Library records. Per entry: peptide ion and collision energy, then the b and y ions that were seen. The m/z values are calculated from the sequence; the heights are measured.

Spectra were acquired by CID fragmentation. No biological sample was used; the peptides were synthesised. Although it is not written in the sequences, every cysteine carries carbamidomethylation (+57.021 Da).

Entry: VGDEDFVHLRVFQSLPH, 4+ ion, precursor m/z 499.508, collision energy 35
156.077 1 y1+
157.097 1 b2+
227.126 1 y4++
253.130 1 y2+
272.124 1 b3+
291.156 1 y5++
328.519 1 y8+++
366.214 1 y3+
390.196 1 b10+++
401.167 1 b4+
411.900 3 y10+++
414.224 1 y7++
423.219 1 b11+++
444.923 1 y11+++
450.198 1 b8++
453.246 1 y4+
472.242 1 b12+++
492.275 1 y8++
493.945 1 y12+++
506.740 1 b9++
514.928 1 b13+++
516.194 1 b5+
532.288 3 y13+++
543.939 1 b14+++
548.817 2 y9++
575.302 7 y14+++
581.304 1 y5+
581.634 1 b15+++
584.791 1 b10++
613.984 37 b16+++
617.346 3 y10++
632.651 100 y16+++
634.325 1 b11++
663.262 1 b6+
666.880 1 y11++
707.859 1 b12++
728.373 1 y6+
740.415 1 y12++
762.330 1 b7+
771.889 1 b13++
797.928 1 y13++
815.405 1 b14++
827.441 1 y7+
862.449 1 y14++
871.947 1 b15++
899.389 1 b8+
919.963 1 y15++
920.473 1 b16++
983.542 1 y8+
1012.473 1 b9+
1096.626 1 y9+
1168.575 1 b10+
1414.711 1 b12+

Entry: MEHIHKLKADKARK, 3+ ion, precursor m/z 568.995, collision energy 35
251.677 7 y4++
303.214 7 y2+
309.190 6 y5++
344.709 18 y6++
374.251 23 y3+
398.149 21 b3+
408.756 29 y7++
465.298 9 y8++
502.346 38 y4+
509.287 76 b8++
511.233 30 b4+
529.346 18 y9++
544.805 99 b9++
597.875 100 y10++
602.319 58 b10++
617.373 15 y5+
648.292 8 b5+
654.417 93 y11++
666.366 18 b11++
688.410 59 y6+
722.947 77 y12++
776.387 6 b6+
779.935 15 b13++
787.468 32 y13++
889.471 6 b7+
929.589 5 y8+

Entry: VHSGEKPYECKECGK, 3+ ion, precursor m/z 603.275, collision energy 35
191.098 1 b4++
237.135 27 b2+
324.167 4 b3+
364.165 5 y3+
455.691 1 y7++
493.208 1 y4+
510.231 6 b5+
514.246 2 b9++
585.750 28 y9++
594.261 25 b10++
621.302 12 y5+
638.326 1 b6+
649.797 9 y10++
658.309 1 b11++
714.318 2 y11++
722.830 7 b12++
742.829 18 y12++
781.333 2 y6+
786.345 100 y13++
831.356 4 b14++
854.875 1 y14++
910.376 3 y7+
1073.439 2 y8+
1170.492 6 y9+

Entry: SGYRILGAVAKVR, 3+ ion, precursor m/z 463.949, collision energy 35
145.061 1 b2+
175.119 11 y1+
201.645 3 y3++
232.616 1 b4++
237.163 11 y4++
274.187 20 y2+
286.698 25 y5++
289.158 2 b5++
308.124 1 b3+
322.216 10 y6++
345.700 7 b6++
350.727 19 y7++
374.211 4 b7++
402.282 50 y3+
407.269 6 y8++
409.730 11 b8++
464.225 1 b4+
473.319 100 y4+
494.782 14 b10++
541.861 10 y10++
572.388 29 y5+
577.309 10 b5+
608.364 7 b12++
623.393 11 y11++
643.425 19 y6+
651.904 13 y12++
690.393 11 b6+
700.446 25 y7+
747.415 13 b7+
813.531 3 y8+
818.452 57 b8+
917.520 13 b9+
926.615 1 y9+
988.557 5 b10+
1116.652 1 b11+

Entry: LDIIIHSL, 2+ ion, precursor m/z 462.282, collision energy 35
132.102 2 y1+
219.134 8 y2+
229.118 53 b2+
235.142 1 y4++
291.684 1 y5++
342.202 48 b3+
348.226 23 y6++
353.218 1 b6++
356.193 23 y3+
396.734 42 b7++
405.740 21 y7++
455.286 24 b4+
469.277 42 y4+
568.370 11 b5+
582.361 83 y5+
695.445 100 y6+
705.429 9 b6+
792.461 16 b7+
810.472 12 y7+